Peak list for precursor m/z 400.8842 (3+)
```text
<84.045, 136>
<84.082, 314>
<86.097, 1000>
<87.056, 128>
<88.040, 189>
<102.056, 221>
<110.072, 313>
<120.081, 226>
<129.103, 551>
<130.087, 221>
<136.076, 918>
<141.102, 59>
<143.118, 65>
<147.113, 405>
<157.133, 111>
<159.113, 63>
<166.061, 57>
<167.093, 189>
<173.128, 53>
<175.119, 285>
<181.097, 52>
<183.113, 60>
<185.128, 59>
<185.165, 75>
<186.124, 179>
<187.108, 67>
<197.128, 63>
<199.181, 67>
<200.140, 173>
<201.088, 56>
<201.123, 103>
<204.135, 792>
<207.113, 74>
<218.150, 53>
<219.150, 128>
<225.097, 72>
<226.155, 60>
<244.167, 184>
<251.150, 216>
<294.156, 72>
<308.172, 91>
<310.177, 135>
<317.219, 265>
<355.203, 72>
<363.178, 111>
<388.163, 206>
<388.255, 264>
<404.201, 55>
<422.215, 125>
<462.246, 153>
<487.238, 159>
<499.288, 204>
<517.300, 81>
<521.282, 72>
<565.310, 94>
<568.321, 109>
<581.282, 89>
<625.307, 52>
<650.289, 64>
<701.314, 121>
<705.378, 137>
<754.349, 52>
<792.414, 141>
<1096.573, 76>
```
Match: NIH[+57.0215]VYEAIGK
Certainty: uncertain, 40%
Also possible: [+57.0215]-NIHVYEAIGK [outside chance, 30%]
Observed mass: 1199.631 Da
Fragment annotation for the leading candidate: [(147.113, "y1 +K"), (204.135, "y2 +G"), (317.219, "y3 +I"), (159.113, "y3++"), (388.255, "y4 +A"), (517.300, "y5 +E"), (422.215, "b3 +NIH[+57.0215]"), (521.282, "b4 +V"), (129.103, "y1-H2O"), (130.087, "y1-NH3"), (186.124, "y2-H2O"), (187.108, "y2-NH3"), (499.288, "y5-H2O"), (404.201, "b3-H2O"), (87.056, "a1"), (200.140, "a2"), (157.133, "AI-CO internal"), (185.128, "AI internal"), (201.088, "EA internal"), (294.156, "H[+57.0215]V internal"), (308.172, "IH[+57.0215] internal"), (84.045, "immonium E-H2O"), (84.082, "immonium K-NH3"), (86.097, "immonium L/I"), (102.056, "immonium E"), (110.072, "immonium H"), (136.076, "immonium Y")]

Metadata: Taxonomy: Sordaria macrospora. Experimental condition: material: mycelium; medium: Sordaria Westergaard's medium with 50 nM biotin and 40 mg/L arginine; time: 4 days growth; treatment: biotin boost 10 µM, 30 min; extract: biotin affinity purification (Strep-Tactin). Proteolysis was carried out with trypsin. Measurements were performed with Q Exactive HF as the instrument. Note that fragments of known charge are reported as if singly charged.